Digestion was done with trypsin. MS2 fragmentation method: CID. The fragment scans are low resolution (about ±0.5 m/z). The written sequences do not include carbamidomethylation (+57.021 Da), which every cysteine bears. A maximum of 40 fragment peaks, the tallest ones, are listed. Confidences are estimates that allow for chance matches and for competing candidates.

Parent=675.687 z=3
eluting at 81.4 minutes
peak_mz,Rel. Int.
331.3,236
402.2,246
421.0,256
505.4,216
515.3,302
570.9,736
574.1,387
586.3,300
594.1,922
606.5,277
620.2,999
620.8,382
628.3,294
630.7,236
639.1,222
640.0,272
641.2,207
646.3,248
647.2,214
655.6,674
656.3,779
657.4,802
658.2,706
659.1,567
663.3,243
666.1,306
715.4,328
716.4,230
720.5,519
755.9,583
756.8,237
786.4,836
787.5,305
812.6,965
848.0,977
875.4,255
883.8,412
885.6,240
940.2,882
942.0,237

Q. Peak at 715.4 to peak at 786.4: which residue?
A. Delta = 71.0; match: alanine (A) (residue mass 71.0).

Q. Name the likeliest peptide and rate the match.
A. AAPAHPTYAEMVAEAIAALK
Conf.: 0.99

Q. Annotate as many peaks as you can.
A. 331.3 y3; 402.2 y4; 515.3 y5; 586.3 y6; 715.4 y7; 786.4 y8; 885.6 y9; 942.0 y18++; 646.3 b7; 505.4 b10++; 570.9 b11++; 620.2 b12++; 656.3 b13++; 720.5 b14++; 755.9 b15++; 812.6 b16++; 848.0 b17++; 883.8 b18++; 940.2 b19++; 628.3 b7-H2O or y18+++; 787.5 y8 isotope

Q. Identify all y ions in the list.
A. y3, y4, y5, y6, y7, y8, y9 and y18.

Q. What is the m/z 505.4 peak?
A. You are looking at b10++ at m/z 505.4, which corresponds to the first 10 residues (AAPAHPTYAE), charge 2+.

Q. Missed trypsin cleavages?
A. None present.